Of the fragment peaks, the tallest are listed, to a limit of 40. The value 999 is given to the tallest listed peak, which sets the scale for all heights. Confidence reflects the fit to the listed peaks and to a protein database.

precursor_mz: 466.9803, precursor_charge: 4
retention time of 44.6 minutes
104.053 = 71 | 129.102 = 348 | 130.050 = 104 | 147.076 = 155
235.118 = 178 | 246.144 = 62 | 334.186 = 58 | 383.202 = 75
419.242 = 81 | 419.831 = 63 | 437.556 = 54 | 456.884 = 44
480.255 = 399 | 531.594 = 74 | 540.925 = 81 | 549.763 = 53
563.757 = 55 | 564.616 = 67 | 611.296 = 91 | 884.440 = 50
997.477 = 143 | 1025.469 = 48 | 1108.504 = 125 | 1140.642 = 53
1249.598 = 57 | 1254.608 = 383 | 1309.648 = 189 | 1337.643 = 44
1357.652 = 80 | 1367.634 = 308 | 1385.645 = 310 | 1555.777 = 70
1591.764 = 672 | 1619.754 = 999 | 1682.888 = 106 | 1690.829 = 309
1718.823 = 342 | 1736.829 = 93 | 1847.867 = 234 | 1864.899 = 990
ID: (pyro)-QMKMYRGFTKMPHVQ 0.99
Calculated mass: 1863.8946 Da; Order not shown by the fragments: Q1-F8
Marked peaks:
104.053 = 71 "immonium M" | 129.102 = 348 "?" | 130.050 = 104 "y1-NH3" | 147.076 = 155 "y1"
235.118 = 178 "PH internal" | 246.144 = 62 "y2" | 334.186 = 58 "PHV internal" | 383.202 = 75 "y3"
419.242 = 81 "?" | 419.831 = 63 "?" | 437.556 = 54 "?" | 456.884 = 44 "?"
480.255 = 399 "y4" | 531.594 = 74 "?" | 540.925 = 81 "?" | 549.763 = 53 "?"
563.757 = 55 "b9^2" | 564.616 = 67 "?" | 611.296 = 91 "y5" | 884.440 = 50 "?"
997.477 = 143 "a8" | 1025.469 = 48 "b8" | 1108.504 = 125 "b9-H2O" | 1140.642 = 53 "?"
1249.598 = 57 "?" | 1254.608 = 383 "b10" | 1309.648 = 189 "?" | 1337.643 = 44 "?"
1357.652 = 80 "a11" | 1367.634 = 308 "b11-H2O" | 1385.645 = 310 "b11" | 1555.777 = 70 "?"
1591.764 = 672 "a13" | 1619.754 = 999 "b13" | 1682.888 = 106 "?" | 1690.829 = 309 "a14"
1718.823 = 342 "b14" | 1736.829 = 93 "y14-NH3" | 1847.867 = 234 "?" | 1864.899 = 990 "parent"

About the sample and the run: Organism of origin: Bos taurus. No protease step here; the peptides were measured undigested.